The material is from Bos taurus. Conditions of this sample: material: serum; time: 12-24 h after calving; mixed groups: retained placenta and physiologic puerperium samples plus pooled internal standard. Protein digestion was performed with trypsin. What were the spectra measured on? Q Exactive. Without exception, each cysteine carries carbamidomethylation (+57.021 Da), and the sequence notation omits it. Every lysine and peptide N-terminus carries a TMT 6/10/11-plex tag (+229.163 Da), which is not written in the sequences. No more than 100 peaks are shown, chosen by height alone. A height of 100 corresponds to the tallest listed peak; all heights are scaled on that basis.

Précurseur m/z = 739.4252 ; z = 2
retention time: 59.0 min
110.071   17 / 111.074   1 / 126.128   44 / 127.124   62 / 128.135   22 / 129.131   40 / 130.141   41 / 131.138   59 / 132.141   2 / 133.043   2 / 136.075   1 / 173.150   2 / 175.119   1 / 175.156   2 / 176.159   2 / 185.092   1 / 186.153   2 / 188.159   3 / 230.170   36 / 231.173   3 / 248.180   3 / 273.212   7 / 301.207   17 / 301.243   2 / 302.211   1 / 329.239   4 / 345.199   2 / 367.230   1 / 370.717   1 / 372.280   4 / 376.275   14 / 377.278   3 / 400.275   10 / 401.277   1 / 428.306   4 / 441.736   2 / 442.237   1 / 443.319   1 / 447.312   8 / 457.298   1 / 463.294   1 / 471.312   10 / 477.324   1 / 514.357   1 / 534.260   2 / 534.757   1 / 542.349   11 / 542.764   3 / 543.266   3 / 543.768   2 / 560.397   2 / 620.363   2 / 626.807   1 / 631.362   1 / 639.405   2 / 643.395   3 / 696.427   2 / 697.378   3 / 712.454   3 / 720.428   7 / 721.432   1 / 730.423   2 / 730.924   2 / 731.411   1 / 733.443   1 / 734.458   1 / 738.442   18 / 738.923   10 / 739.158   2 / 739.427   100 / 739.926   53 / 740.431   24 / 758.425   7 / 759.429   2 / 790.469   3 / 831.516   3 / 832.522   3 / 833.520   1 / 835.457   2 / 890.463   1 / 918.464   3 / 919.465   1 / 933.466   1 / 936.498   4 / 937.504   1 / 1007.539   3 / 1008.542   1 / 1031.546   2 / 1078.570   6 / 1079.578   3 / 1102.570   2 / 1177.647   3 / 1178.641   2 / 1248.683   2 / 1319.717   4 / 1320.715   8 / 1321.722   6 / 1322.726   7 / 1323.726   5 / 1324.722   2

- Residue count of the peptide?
  It has 10 residues.

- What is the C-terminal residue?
  K (lysine).

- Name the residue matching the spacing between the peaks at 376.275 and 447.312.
  The spacing comes out at 71.037. That corresponds to alanine (A), residue mass 71.037.

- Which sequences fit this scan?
  AVAATDCIAK (confident)

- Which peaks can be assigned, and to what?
  739.427 [precursor^2] | 127.124 [reporter] | 131.138 [reporter] | 739.926 [precursor^2+i] | 126.128 [reporter] | 130.141 [reporter] | 129.131 [reporter] | 230.170 [whole tag] | 740.431 [precursor^2+2i] | 128.135 [reporter] | 301.207 [b1] | 376.275 [y1] | 542.349 [b4] | 400.275 [b2] | 471.312 [b3] | 447.312 [y2] | 720.428 [y4] | 273.212 [a1] | 758.425 [b6] | 1078.570 [y8] | 936.498 [y6] | 372.280 [a2] | 1007.539 [y7] | 643.395 [b5] | 1177.647 [y9] | 1079.578 [y8+i] | 231.173 [whole tag+i] | 377.278 [y1+i] | 730.423 [precursor-H2O^2] | 1031.546 [b8] | 835.457 [y5] | 1102.570 [b9] | 730.924 [precursor-H2O^2+i] | 1178.641 [y9+i] | 133.043 [immonium C(cam)] | 132.141 [reporter+i] | 759.429 [b6+i] | 560.397 [y3] | 721.432 [y4+i] | 401.277 [b2+i] | 443.319 [a3] | 937.504 [y6+i] | 1008.542 [y7+i] | 514.357 [a4] | 302.211 [b1+i]

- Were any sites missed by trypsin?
  Count: 0.

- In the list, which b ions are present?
  b1, b2, b3, b4, b5, b6, b8 and b9.